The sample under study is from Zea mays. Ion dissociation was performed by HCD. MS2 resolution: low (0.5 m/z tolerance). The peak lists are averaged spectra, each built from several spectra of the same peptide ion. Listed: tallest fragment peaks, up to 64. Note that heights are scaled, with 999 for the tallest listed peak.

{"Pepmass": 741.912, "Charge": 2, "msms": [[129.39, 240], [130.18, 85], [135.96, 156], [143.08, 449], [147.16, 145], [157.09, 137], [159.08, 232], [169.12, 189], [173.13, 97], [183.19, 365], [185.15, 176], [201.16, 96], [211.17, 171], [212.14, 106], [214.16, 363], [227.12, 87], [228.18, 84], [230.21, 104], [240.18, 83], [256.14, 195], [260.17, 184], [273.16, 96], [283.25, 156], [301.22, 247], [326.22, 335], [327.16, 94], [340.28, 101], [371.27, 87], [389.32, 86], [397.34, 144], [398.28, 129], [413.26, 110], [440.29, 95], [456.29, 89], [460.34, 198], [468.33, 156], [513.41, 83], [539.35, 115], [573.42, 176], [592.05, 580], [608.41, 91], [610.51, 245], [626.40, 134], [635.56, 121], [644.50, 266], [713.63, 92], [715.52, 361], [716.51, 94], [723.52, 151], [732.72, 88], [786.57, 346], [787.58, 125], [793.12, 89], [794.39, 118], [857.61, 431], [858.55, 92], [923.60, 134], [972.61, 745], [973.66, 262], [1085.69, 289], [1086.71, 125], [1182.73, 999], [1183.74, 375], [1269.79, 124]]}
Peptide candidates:
1. AAASPLDAAAAIAELK [almost certain]
PTMs: none
Monoisotopic mass: 1481.8090 Da
Bonds covered: 14 of 15
Order not shown by the fragments: none
Explained peaks:
| m/z | ion |
|---|---|
| 143.08 | b2 |
| 147.16 | y1 |
| 214.16 | b3 |
| 260.17 | y2 |
| 273.16 | a4 |
| 283.25 | b4-H2O |
| 301.22 | b4 |
| 371.27 | y3-H2O |
| 389.32 | y3 |
| 398.28 | b5 |
| 460.34 | y4 |
| 573.42 | y5 |
| 592.05 | y12 2+ |
| 608.41 | b7-H2O |
| 626.40 | b7 |
| 635.56 | y13 2+ |
| 644.50 | y6 |
| 715.52 | y7 |
| 716.51 | y7 isotope |
| 786.57 | y8 |
| 787.58 | y8 isotope |
| 857.61 | y9 |
| 858.55 | y9 isotope |
| 972.61 | y10 |
| 973.66 | y10 isotope |
| 1085.69 | y11 |
| 1086.71 | y11 isotope |
| 1182.73 | y12 |
| 1183.74 | y12 isotope |
| 1269.79 | y13 |